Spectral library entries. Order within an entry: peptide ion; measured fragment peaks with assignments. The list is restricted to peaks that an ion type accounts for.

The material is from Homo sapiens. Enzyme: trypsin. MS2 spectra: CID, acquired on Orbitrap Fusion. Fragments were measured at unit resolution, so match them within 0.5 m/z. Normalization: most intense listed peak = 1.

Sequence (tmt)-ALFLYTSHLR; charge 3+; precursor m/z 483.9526
	175.25 -> I=0.04 [y1]
	288.32 -> I=0.09 [y2]
	307.30 -> I=0.18 [y5++]
	379.86 -> I=0.12 [y6-H2O++]
	388.87 -> I=0.35 [y6++]
	414.45 -> I=0.12 [b2]
	419.28 -> I=0.06 [b5++]
	425.36 -> I=0.19 [y3]
	445.38 -> I=0.09 [y7++]
	460.86 -> I=0.15 [b6-H2O++]
	469.68 -> I=0.17 [b6++]
	477.94 -> I=0.49 [precursor-H2O+++]
	512.30 -> I=0.48 [y4]
	561.32 -> I=0.58 [b3]
	562.36 -> I=0.09 [b3 M+1]
	581.74 -> I=0.10 [b8++]
	613.33 -> I=0.70 [y5]
	614.40 -> I=0.11 [y5 M+1]
	674.59 -> I=1.00 [b4]
	776.33 -> I=0.28 [y6]
	777.48 -> I=0.07 [y6 M+1]
	837.48 -> I=0.17 [b5]
	838.49 -> I=0.03 [b5 M+1]
	938.55 -> I=0.02 [b6]
P(correct): 0.99

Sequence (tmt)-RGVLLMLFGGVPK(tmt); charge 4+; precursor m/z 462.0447
	237.30 -> I=0.24 [y2++]
	376.27 -> I=0.04 [y1]
	425.42 -> I=0.16 [b2-H2O]
	473.40 -> I=0.62 [y2]
	580.47 -> I=0.03 [b8++]
	609.07 -> I=0.02 [b9++]
	637.54 -> I=1.00 [b10++]
	687.10 -> I=0.56 [b11++]
P(correct): 0.99

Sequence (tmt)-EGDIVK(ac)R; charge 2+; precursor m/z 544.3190
	175.20 -> I=0.08 [y1]
	331.27 -> I=0.04 [a1]
	345.30 -> I=0.05 [y2]
	359.23 -> I=0.11 [b1]
	416.23 -> I=0.04 [b2]
	444.33 -> I=0.05 [y3]
	531.45 -> I=1.00 [b3]
	535.42 -> I=0.34 [precursor-H2O++]
	557.31 -> I=0.64 [y4]
	558.41 -> I=0.05 [y4 M+1]
	644.25 -> I=0.17 [b4]
	654.42 -> I=0.04 [y5-H2O]
	729.39 -> I=0.20 [y6]
	743.41 -> I=0.30 [b5]
	913.54 -> I=0.19 [b6]
P(correct): 0.99